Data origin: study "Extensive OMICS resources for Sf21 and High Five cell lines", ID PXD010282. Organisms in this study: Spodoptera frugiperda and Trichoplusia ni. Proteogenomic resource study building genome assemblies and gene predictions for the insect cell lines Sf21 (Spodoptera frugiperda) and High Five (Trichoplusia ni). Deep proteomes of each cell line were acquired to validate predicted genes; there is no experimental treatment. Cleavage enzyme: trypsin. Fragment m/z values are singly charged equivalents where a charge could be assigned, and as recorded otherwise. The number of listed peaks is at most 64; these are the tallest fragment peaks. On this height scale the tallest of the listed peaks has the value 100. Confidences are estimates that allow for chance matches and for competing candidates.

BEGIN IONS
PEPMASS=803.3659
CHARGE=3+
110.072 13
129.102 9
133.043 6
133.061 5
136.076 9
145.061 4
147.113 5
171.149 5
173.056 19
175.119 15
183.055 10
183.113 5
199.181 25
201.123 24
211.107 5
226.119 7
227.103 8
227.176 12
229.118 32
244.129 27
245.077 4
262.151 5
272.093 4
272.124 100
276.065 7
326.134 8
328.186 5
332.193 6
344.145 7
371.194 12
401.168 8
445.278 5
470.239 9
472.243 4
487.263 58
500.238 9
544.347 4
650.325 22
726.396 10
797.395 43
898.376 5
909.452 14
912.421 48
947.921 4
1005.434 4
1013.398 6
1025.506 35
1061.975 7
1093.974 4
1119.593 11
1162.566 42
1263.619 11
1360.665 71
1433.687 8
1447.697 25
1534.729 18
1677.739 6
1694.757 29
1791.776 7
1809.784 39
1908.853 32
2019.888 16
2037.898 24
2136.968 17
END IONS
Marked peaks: {"y1": 175.12, "y2": 262.15, "y4": 487.26, "y5": 650.33, "y6": 797.40, "y7": 912.42, "y8": 1025.51, "y9": 1162.57, "y10": 1263.62, "y11": 1360.67, "y12": 1447.70, "y13": 1534.73, "y14": 1694.76, "y15": 1809.78, "y16": 1908.85, "y17": 2037.90, "y18": 2136.97, "b2": 173.06, "b3": 272.12, "b4": 371.19, "b5": 500.24, "y4-NH3": 470.24, "y14-NH3": 1677.74, "y15-H2O": 1791.78, "y17-H2O": 2019.89, "a2": 145.06, "a3": 244.13, "a5": 472.24, "VE-CO internal": 201.12, "VE-H2O internal": 211.11, "PQ internal": 226.12, "VE internal": 229.12, "DC(+57.02) internal": 276.07, "EVD-H2O internal": 326.13, "VVE internal": 328.19, "EVD internal": 344.15, "immonium H": 110.07, "immonium C(cam)": 133.04, "immonium Y": 136.08}
Call: DGVVEVDC(+57.02)SSPTHLDFYPQSR
Conf.: confident, 99%
Mods: carbamidomethylation on C8 | Formula: C103H154N28O37S | Monoisotopic mass: 2407.0750 Da | Cleavages seen: 18 of 20 | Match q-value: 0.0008 | Taxon: Spodoptera frugiperda | Neutral mass: 2407.076 Da | Residues whose order the peaks leave open: D1-G2, P18-Q19